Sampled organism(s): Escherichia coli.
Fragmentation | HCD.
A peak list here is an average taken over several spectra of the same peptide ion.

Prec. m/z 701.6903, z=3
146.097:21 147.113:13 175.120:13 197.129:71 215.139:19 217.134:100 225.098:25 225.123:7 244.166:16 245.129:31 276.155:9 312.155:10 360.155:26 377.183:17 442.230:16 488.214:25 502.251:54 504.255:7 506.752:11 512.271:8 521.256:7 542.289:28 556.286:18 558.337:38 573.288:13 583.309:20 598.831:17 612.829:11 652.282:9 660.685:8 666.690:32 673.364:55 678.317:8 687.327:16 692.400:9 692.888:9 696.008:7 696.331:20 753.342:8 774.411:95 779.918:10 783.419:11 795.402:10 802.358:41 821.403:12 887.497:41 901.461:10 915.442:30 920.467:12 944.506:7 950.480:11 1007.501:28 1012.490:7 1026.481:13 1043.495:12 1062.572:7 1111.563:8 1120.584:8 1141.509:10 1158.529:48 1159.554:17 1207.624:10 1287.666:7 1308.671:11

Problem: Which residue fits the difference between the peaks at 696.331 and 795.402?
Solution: Spacing 99.071 -> valine (V), residue mass 99.068.

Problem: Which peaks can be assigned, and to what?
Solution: y1 at 147.11, y2 at 276.16, y7 at 821.40, y8 at 920.47, y9 at 1007.50, y9++ at 504.26, y10 at 1120.58, y11 at 1207.62, y12 at 1308.67, b2 at 225.10, b7 at 696.33, b8 at 795.40, b7-H2O at 678.32, precursor-NH3+++ at 696.01

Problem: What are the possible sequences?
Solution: SHDALTAVTSLSVDKTS[Carbamidomethyl]GEK
Est. probability: 99%
Alternatives: n/a

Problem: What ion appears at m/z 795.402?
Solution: The signal at m/z 795.402 corresponds to b8, namely the first 8 residues (SHDALTAV), charge 1+.

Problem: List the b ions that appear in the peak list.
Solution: b2, b7 and b8.